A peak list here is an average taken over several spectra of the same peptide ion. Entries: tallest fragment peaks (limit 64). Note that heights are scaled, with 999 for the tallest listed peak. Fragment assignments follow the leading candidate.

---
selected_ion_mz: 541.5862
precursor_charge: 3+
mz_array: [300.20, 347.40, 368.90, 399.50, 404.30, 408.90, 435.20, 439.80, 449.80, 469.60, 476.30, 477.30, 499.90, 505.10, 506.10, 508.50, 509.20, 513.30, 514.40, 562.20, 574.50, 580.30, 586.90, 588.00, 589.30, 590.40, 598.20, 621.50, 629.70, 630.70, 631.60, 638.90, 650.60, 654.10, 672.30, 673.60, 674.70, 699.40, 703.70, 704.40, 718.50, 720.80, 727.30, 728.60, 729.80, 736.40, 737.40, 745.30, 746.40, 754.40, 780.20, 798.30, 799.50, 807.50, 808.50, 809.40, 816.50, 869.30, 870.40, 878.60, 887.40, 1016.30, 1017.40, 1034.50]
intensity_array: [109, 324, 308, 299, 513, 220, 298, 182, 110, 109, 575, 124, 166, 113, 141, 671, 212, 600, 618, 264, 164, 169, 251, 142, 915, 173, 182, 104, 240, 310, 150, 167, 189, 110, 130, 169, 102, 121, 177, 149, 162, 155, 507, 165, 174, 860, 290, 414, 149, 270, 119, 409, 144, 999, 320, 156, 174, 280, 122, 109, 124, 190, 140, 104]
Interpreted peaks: y3 (347.40); y4 (476.30); y5 (589.30); y6 (736.40); y6(2+) (368.90); y7 (807.50); y7(2+) (404.30); y8 (878.60); y8(2+) (439.80); y9(2+) (513.30); y10(2+) (586.90); y11(2+) (630.70); b5 (598.20); b6 (745.30); b7(2+) (408.90); b8 (887.40); b9 (1034.50); b10(2+) (574.50); b11(2+) (638.90); b6-18 (727.30); b7-18 (798.30); b8-18(2+) (435.20); y4+i (477.30); y5+i (590.40); y6+i (737.40); b6+i (746.40); y7+i (808.50)
Candidates, best first:
  ESFSM[Oxidation]FAAM[Oxidation]LESLK (very high, 99%)
Modifications: oxidation on M5 and oxidation on M9
Formula: C71H111N15O24S2
Backbone bonds with an ion: 9 of 13
From protein: Protein translocase subunit SecA (secA, P10408)

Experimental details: Sample species: Escherichia coli. Fragment ions were generated by CID. Fragment tolerance: 0.5 m/z.